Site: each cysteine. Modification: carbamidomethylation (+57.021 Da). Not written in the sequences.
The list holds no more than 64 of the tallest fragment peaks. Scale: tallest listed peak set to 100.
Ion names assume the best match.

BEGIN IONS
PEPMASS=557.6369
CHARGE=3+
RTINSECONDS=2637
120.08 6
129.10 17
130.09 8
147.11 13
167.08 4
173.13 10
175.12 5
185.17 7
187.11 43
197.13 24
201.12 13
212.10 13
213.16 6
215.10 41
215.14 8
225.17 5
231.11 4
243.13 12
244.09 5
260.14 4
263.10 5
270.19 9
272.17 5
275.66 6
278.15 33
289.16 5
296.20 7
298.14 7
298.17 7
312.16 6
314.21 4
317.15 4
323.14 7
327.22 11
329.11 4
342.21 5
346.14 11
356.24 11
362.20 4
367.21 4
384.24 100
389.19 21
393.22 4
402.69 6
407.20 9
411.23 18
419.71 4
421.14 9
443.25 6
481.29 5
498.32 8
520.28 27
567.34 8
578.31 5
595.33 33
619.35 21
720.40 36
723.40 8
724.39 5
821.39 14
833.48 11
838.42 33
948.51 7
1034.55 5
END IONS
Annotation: y1-H2O = 129.10; y1-NH3 = 130.09; y1 = 147.11; internal-TV-CO = 173.13; internal-VL-CO = 185.17; internal-LT-H2O = 197.13; internal-TV = 201.12; internal-PN = 212.10; internal-VL = 213.16; internal-LT = 215.14; internal-LE = 243.13; internal-QD = 244.09; y2-H2O = 260.14; b2 = 270.19; y2 = 278.15; internal-LTV-H2O = 296.20; b6++ = 298.17; internal-LTV = 314.21; b3 = 327.22; internal-VLE = 342.21; a4 = 356.24; b7++ = 362.20; b4-NH3 = 367.21; b4 = 384.24; y3-H2O = 389.19; y3 = 407.20; b8++ = 419.71; internal-TVLE = 443.25; b5 = 481.29; y4 = 520.28; a6 = 567.34; b6-NH3 = 578.31; b6 = 595.33; y5 = 619.35; y6 = 720.40; b7 = 723.40; b8-NH3 = 821.39; y7 = 833.48; b8 = 838.42; y8 = 948.51; b10-H2O = 1034.55
Best match: RLGGPNQDLTVLEMK
Confidence in the match: near certain, 99%
Chemical formula: C71H123N21O23S | Precursor error: +4.0 ppm | Matched intensity: 73% | Backbone bonds with an ion: 13 of 14 | Source protein: Protein OS-9 (OS9, Q13438) | Taxon: Homo sapiens | Order not shown by the fragments: R1-L2

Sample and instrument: Sample source (organism): Homo sapiens. Fragmentation was done with HCD.